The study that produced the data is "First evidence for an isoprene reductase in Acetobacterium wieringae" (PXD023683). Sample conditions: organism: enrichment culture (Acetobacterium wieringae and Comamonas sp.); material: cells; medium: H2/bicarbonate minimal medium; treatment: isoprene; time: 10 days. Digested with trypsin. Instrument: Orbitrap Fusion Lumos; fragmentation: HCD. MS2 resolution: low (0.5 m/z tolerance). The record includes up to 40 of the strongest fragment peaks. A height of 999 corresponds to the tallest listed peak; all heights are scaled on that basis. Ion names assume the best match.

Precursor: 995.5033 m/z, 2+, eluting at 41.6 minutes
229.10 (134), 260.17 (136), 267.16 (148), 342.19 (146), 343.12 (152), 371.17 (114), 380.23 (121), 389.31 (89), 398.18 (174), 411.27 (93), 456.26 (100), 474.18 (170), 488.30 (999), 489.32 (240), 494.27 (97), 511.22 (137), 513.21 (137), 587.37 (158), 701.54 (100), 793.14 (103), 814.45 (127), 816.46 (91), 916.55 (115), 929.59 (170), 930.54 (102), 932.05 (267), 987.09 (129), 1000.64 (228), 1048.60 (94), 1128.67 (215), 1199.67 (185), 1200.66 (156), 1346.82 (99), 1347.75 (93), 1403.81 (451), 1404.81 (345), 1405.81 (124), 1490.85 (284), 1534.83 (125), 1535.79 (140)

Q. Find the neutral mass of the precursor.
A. 1988.992 Da, i.e. (m/z − 1.00728) × 2.

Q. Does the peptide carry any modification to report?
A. No modifications to list.

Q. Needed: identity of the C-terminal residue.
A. Lysine (K)

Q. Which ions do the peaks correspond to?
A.
260.17 → y(2)
488.30 → y(4)
701.54 → y(6)
814.45 → y(7)
929.59 → y(8)
1000.64 → y(9)
1128.67 → y(10)
1199.67 → y(11)
1346.82 → y(12)
1403.81 → y(13)
1534.83 → y(14)
456.26 → b(5)
587.37 → y(5) or b(6)
489.32 → y(4) iso1
930.54 → y(8) iso1
1200.66 → y(11) iso1
1347.75 → y(12) iso1
1404.81 → y(13) iso1
1535.79 → y(14) iso1

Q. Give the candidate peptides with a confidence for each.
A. IGGPMMGFAQADLNVPMLK
Estimated confidence: secure, 99%
Runners-up: none found

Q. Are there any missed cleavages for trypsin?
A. No site was missed.